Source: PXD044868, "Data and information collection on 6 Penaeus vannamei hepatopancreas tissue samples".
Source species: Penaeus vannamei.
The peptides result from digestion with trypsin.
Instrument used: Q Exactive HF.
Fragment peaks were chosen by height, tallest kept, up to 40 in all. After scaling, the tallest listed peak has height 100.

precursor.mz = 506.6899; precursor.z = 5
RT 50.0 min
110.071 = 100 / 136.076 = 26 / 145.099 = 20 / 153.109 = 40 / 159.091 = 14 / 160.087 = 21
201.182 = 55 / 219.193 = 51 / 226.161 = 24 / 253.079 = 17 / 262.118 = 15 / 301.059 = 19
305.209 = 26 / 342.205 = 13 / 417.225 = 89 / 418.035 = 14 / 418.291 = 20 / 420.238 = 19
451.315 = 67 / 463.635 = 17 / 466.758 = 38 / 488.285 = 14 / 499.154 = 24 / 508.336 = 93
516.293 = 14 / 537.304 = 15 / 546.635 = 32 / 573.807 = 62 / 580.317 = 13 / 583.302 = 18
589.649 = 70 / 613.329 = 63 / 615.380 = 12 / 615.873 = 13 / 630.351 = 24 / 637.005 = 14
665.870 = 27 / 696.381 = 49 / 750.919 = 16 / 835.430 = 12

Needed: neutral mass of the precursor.
Mass (neutral) 2528.413 Da, computed as (m/z − 1.00728) × 5.

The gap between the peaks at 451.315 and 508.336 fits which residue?
The spacing of 57.021 matches glycine (G), whose residue mass is 57.021.

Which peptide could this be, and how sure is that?
[iTRAQ8plex]-DYIHVVDLALGHEAALGK[iTRAQ8plex]
ID confidence: 99%
Competing matches: -

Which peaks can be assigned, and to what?
y1 +K[iTRAQ8plex] at 451.315, y1(2+) at 226.161, y2 +G at 508.336, b1 +[iTRAQ8plex]-D at 420.238, b2 +Y at 583.302, b3 +I at 696.381, b4(2+) +H at 417.225, b5(2+) +V at 466.758, b6(2+) +V at 516.293, b7(2+) +D at 573.807, b8(2+) +L at 630.351, b9(2+) +A at 665.870, b11(2+) +LG at 750.919, b12(3+) +H at 546.635, b13(3+) +E at 589.649, b14(3+) +A at 613.329, b15(3+) +A at 637.005, Imm-H at 110.071, Imm-Y at 136.076, tag ion at 305.209

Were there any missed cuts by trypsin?
No missed cleavages.